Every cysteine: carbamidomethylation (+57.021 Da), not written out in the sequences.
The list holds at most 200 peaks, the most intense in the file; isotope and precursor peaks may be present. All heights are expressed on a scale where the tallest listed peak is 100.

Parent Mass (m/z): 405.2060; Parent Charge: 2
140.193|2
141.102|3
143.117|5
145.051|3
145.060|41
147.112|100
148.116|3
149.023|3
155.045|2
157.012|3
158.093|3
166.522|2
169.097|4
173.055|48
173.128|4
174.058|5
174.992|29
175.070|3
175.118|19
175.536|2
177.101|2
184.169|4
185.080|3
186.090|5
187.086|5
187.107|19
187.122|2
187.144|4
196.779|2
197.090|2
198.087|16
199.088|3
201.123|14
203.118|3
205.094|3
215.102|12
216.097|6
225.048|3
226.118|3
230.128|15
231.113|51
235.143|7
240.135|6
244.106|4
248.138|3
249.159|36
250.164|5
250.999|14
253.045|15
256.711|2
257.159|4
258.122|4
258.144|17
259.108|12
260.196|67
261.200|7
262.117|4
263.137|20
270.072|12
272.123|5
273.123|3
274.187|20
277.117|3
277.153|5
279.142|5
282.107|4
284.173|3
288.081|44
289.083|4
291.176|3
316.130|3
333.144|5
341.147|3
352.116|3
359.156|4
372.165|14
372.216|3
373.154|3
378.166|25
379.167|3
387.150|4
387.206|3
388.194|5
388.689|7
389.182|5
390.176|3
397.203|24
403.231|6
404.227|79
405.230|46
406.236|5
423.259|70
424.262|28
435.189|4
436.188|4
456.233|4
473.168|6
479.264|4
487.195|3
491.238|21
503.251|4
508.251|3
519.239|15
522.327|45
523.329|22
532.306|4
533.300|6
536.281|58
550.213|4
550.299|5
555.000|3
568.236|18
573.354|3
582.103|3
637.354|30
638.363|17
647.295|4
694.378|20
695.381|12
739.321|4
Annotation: 147.112 y1, 260.196 y2, 423.259 y3, 522.327 y4, 637.354 y5, 694.378 y6, 173.055 b2, 288.081 b3, 387.150 b4, 550.213 b5, 155.045 b2-H2O, 270.072 b3-H2O, 145.060 a2, 359.156 a4, 272.123 internal GDV, 378.166 internal DVY, 435.189 internal GDVY, 148.116 y1 isotope, 174.058 b2 isotope, 261.200 y2 isotope, 289.083 b3 isotope, 379.167 internal DVY isotope, 424.262 y3 isotope, 523.329 y4 isotope, 638.363 y5 isotope, 695.381 y6 isotope
Candidate: DGDVYIK, very high
Formula: C36H56N8O13; Calculated monoisotopic mass: 808.3967 Da; Mass error: +0.9 ppm; Matched intensity: 42%; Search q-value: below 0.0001

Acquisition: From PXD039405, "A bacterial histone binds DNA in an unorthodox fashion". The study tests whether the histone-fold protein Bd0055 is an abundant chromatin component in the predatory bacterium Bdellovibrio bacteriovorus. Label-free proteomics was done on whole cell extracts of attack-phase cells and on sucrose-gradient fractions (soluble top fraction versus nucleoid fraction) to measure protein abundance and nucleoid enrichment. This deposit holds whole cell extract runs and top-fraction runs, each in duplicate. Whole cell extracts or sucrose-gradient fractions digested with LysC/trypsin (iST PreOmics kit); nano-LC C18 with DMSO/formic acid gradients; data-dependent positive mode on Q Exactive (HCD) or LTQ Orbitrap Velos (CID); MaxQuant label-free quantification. Sample details: organism: Bdellovibrio bacteriovorus; material: cells; extract: whole cell extract; method: Q Exactive, HCD, 120 min gradient. Proteins were cut into peptides with trypsin. Ion dissociation was performed by HCD.